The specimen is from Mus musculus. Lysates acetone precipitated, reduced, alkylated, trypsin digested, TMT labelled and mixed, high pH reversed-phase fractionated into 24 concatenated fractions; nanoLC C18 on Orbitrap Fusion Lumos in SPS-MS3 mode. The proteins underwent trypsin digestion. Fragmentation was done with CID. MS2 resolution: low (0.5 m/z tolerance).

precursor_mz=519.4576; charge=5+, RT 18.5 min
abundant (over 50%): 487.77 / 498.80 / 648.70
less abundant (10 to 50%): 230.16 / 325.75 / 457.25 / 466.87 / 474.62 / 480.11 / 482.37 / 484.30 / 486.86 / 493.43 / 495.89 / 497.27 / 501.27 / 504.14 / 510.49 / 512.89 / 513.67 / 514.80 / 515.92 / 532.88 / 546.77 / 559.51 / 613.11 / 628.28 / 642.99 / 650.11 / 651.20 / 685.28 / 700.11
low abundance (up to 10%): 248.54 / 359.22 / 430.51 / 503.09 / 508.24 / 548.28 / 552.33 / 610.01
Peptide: (+229.16)-EREQC(+57.02)C(+57.02)YNC(+57.02)GK(+229.16)PGHLAR
Probability: 99%
Not ruled out: n/a
Error: +0.1 ppm
Bonds covered: 7 of 16
Protein's organism: Mus musculus
Stretches of unproven order: E1-C5, G10-K11, P12-G13, H14-R17
Fragment annotation:
  248.54 y4^2+
  650.11 y6
  325.75 y6^2+
  532.88 y8^2+
  613.11 y9^2+
  466.87 b5^2+
  546.77 b6^2+
  628.28 b7^2+
  685.28 b8^2+
  648.70 b11^3+
  497.27 b2-H2O
  359.22 y3 or b1
  651.20 y6 isotope